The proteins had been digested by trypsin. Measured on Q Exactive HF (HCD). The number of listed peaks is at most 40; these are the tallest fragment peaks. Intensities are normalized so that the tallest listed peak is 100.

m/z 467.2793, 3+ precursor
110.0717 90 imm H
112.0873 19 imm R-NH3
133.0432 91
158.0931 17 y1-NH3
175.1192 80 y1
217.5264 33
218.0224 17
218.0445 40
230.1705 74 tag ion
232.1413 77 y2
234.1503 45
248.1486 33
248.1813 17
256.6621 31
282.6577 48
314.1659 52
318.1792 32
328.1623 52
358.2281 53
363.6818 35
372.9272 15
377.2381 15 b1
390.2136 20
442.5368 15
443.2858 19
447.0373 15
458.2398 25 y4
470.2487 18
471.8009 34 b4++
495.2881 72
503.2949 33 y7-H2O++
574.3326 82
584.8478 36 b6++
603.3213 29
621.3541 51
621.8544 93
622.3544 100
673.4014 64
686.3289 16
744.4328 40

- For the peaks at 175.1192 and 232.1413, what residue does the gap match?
  The distance between the peaks is 57.0221, which fits the residue mass of glycine (G), 57.0215.

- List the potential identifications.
  (+229.16)-FAHK(+229.16)PEGR
Estimated confidence: fairly confident, 95%
Runners-up: none
Probably co-isolated: (+229.16)-AGHC(+57.02)AVAINTR/3 at m/z 466.92, with 358.2281 (b2), 390.2136 (y3), 495.2881 (b3), 574.3326 (y5), 673.4014 (y6), 744.4328 (y7)